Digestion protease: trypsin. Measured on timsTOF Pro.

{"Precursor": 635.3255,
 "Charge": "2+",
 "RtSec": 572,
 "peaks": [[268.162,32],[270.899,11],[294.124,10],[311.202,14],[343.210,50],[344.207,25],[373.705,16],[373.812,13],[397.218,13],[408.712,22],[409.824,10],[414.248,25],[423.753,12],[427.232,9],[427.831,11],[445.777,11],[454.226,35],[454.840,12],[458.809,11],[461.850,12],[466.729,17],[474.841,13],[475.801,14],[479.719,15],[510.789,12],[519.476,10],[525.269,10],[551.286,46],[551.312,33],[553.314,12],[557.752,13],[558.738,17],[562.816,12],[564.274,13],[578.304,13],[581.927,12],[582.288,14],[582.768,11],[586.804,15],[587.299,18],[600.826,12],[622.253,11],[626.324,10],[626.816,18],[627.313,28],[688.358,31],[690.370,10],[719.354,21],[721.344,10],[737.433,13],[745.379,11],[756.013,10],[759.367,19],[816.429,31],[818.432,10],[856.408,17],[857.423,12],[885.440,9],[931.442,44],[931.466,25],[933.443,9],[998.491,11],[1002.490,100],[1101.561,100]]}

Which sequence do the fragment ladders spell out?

The neutral mass calculated from the precursor m/z 635.3255 and charge 2+ is 1268.636 Da.

Series: y; read from: C-terminus; start: water plus a proton (19.018):
y(n) 343.210: +324.192 = unidentified residues
y(n) 414.248: +71.038 = A
y(n) 551.312: +137.064 = H
y(n) 688.358: +137.046 = H
y(n) 745.379: +57.021 = G
y(n) 816.429: +71.050 = A
y(n) 931.442: +115.013 = D
y(n) 1002.490: +71.048 = A
y(n) 1101.561: +99.071 = V
Going from the last y ion to the whole peptide (MH+): 168.08 = possibly A + P (order not shown)

b series read N-terminus first; origin at a proton (1.007):
b(n) 268.162: +267.155 = unidentified residues
b(n) 454.226: +186.064 = possibly W, or A + D, or E + G (order not shown)
b(n) 525.269: +71.043 = A
b(n) 582.288: +57.019 = G
b(n) 719.354: +137.066 = H
b(n) 856.408: +137.054 = H

These singly charged ions give only part of the sequence: [168.08 Da]VADAGHHA[324.192 Da].

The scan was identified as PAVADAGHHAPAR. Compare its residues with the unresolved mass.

- PA: calculated 168.090, observed 168.08
- PAR: calculated 324.191, observed 324.192
Total: 1268.637 Da calculated, 1268.636 Da from the precursor.

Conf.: 0.99
Assignments: {"1002.490": "y10", "1101.561": "y11", "343.210": "y3", "551.286": "y11^2", "931.442": "y9", "454.226": "b5", "551.312": "y5", "268.162": "b3", "816.429": "y8", "688.358": "y6", "414.248": "y4", "408.712": "y8^2", "719.354": "b8", "626.816": "precursor-NH3^2", "856.408": "b9", "586.804": "y12^2", "582.288": "b7", "397.218": "y4-NH3", "564.274": "b7-H2O", "745.379": "y7", "626.324": "precursor-H2O^2", "525.269": "b6"}